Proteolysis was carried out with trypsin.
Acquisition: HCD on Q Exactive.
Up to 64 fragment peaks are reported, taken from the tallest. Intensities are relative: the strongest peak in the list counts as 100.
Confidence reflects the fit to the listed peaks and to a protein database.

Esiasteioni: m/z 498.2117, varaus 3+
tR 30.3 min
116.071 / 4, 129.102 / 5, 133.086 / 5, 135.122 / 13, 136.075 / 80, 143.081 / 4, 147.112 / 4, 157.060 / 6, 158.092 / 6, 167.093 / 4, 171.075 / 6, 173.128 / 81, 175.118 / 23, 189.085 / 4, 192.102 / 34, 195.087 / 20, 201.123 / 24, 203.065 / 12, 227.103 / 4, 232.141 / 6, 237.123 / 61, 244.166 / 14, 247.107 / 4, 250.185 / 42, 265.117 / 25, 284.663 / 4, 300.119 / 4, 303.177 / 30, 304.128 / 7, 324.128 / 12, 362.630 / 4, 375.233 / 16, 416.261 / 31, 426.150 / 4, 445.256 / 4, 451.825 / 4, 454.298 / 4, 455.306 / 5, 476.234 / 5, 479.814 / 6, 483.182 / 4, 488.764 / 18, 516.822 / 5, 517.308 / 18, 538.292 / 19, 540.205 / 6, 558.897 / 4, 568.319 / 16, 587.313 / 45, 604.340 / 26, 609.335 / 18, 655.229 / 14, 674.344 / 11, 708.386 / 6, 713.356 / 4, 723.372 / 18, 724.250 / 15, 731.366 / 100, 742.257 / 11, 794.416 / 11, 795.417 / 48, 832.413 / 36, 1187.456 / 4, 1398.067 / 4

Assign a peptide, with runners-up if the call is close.
GHESEDSM(ox)STLAGR
Posterior probability: 90%
Other possibilities: none in contention

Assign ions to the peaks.
mz,ion
158.092,y1-17
167.093,a2
175.118,y1
195.087,b2
232.141,y2
303.177,y3
324.128,b3
362.630,b7-18^2
416.261,y4
483.182,internal HESE
517.308,y5
540.205,b5
587.313,y6-17
604.340,y6
655.229,b6
724.250,b7-18
742.257,b7

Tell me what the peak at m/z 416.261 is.
What appears at m/z 416.261 is y4, namely the last 4 residues (LAGR), charge 1+.

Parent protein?
Neogenin (Neo1, P97798), residues 1248 to 1261.